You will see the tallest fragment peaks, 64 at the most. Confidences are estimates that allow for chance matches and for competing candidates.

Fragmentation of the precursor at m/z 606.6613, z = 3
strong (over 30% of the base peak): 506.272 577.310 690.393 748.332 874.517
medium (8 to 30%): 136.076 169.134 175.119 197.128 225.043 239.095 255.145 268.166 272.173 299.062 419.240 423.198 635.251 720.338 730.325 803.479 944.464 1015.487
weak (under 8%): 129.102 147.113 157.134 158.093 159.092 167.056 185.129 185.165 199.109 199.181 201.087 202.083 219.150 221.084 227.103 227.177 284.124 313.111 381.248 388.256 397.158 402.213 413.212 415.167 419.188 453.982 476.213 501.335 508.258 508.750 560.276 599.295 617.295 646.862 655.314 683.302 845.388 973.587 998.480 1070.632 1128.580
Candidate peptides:
1. MGPEGYLPVALIASFPR	99%
Chemical formula: C85H132N20O22S; Precursor error: +4.1 ppm; Backbone bonds with an ion: 12 of 16; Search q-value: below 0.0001; Precursor neutral mass: 1816.962 Da; Residues the ladder does not order: M1-E4, G5-Y6
Peak identities:
136.076: imm Y
157.134: AL-28 internal
158.093: y1-17
169.134: PV-28 internal
175.119: y1
185.129: AL internal
197.128: PV internal
199.109: PE-28 internal
199.181: LI-28 internal
227.103: PE internal
227.177: LI internal
255.145: y2-17
268.166: PVA internal
272.173: y2
284.124: GPE internal
381.248: LPVA internal
397.158: b4-18
402.213: y3-17
415.167: b4
419.240: y3
506.272: y4
560.276: PEGYL internal
577.310: y5
635.251: b6
690.393: y6
720.338: a7
730.325: b7-18
748.332: b7
803.479: y7
845.388: b8
874.517: y8
944.464: b9
973.587: y9
1015.487: b10
1070.632: y10
1128.580: b11

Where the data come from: The protease here was trypsin. Note that fragmentation was by HCD.